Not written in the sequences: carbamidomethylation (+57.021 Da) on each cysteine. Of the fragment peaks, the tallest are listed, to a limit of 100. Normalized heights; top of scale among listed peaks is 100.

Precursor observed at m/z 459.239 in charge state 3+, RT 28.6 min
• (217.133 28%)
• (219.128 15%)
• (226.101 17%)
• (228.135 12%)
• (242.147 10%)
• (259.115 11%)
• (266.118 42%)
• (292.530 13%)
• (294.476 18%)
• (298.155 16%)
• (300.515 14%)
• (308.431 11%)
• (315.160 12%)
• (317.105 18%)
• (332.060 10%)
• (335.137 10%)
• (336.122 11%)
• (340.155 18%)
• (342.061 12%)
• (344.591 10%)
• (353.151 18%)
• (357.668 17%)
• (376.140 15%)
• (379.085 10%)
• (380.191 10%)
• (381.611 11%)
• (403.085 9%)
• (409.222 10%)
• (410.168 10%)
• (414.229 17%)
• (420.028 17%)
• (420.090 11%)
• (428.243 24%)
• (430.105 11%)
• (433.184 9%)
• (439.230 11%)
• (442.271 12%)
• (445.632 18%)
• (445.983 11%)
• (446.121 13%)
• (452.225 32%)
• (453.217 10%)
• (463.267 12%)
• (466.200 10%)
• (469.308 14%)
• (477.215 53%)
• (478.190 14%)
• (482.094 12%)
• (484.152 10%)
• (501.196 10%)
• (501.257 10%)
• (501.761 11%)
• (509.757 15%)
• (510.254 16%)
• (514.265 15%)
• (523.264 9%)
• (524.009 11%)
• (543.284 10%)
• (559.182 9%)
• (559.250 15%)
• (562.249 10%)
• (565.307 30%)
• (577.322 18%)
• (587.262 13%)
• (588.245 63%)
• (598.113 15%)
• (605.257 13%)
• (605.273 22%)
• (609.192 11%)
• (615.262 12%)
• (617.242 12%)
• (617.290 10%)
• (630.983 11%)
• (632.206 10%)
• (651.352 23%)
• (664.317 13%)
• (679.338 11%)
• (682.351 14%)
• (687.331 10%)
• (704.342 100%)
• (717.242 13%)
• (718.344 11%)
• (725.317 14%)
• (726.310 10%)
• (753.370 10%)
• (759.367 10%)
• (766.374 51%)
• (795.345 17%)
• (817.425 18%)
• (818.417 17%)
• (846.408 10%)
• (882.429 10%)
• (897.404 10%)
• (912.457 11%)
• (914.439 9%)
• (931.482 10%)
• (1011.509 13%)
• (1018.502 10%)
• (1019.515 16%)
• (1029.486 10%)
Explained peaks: 340.16 -> y3 +SPH | 477.22 -> y4 +H | 605.27 -> y5 +Q | 704.34 -> y6 +V | 817.43 -> y7 +I | 409.22 -> y7(2+) | 931.48 -> y8 +N | 1018.50 -> y9 +S | 509.76 -> y9(2+) | 587.26 -> y5-H2O | 588.25 -> y5-NH3 | 687.33 -> y6-NH3 | 914.44 -> y8-NH3 | 1019.52 -> b9-NH3 | 217.13 -> a2 | 414.23 -> SNIV internal | 452.23 -> VQHS internal | 510.25 -> y9(2+) 13C
Top candidate: LMISNIVQHSPH
Estimated confidence: very strong
Modifications: none
Chemical formula: C60H98N18O17S
Theoretical neutral mass: 1374.7078 Da
Explained intensity: 29%
Bond coverage: 7 of 11
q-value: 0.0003
Specificity: one end was not made by the enzyme

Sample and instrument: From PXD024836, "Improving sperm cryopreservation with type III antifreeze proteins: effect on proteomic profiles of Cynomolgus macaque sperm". The protease here was trypsin. Acquisition instrument: timsTOF Pro.